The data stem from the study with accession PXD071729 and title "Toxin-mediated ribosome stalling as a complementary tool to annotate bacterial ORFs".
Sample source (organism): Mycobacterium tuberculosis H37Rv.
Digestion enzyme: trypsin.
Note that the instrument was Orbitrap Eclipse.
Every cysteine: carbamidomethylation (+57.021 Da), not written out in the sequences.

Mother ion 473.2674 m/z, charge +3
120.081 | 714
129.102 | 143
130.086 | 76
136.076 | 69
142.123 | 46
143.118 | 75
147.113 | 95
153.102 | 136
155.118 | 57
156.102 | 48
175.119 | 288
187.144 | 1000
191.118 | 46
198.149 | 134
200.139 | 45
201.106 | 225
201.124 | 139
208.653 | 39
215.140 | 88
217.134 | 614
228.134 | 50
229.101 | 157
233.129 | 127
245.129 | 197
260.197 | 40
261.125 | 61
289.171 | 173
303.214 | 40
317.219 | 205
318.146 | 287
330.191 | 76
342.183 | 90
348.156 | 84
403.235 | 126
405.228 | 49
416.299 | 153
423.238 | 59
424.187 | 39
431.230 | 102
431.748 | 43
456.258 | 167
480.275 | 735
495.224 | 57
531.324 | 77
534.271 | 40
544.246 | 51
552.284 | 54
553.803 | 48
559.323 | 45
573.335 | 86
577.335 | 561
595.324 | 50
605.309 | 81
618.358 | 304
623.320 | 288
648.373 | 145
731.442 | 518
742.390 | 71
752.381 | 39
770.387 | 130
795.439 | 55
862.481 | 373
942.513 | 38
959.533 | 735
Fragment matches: 120.081 [F immonium]; 175.119 [y1]; 187.144 [a2]; 200.139 [y3-NH3(2+)]; 201.106 [int. PM-CO]; 201.124 [int. LS]; 208.653 [y3(2+)]; 215.140 [b2]; 217.134 [int. PF-CO]; 229.101 [int. PM]; 245.129 [int. PF]; 303.214 [y2]; 342.183 [int. PFP]; 416.299 [y3]; 431.748 [y7(2+)]; 480.275 [y8(2+)]; 531.324 [y4]; 544.246 [int. PMLSD]; 553.803 [y9(2+)]; 618.358 [y5]; 731.442 [y6]; 862.481 [y7]; 942.513 [y8-NH3]; 959.533 [y8]
Suggested sequence: TLPFPMLSDIKR [almost certain, 99%]
PTMs: none
Molecular formula: C65H108N16O17S
Monoisotopic mass: 1416.7799 Da
Error: +0.3 ppm
Matched intensity: 61%
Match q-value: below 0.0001
Taxon: Mycobacterium tuberculosis
Precursor neutral mass: 1416.780 Da
Stretches of unproven order: T1-L2
Looks chimeric with: KFFEAFAPYGLK, 3+, precursor 473.26. Ions: 147.113 [y1]; 260.197 [y2]; 317.219 [y3]; 423.238 [b3]; 552.284 [b4]; 577.335 [y5]; 623.320 [b5]; 648.373 [y6]; 770.387 [b6]; 795.439 [y7]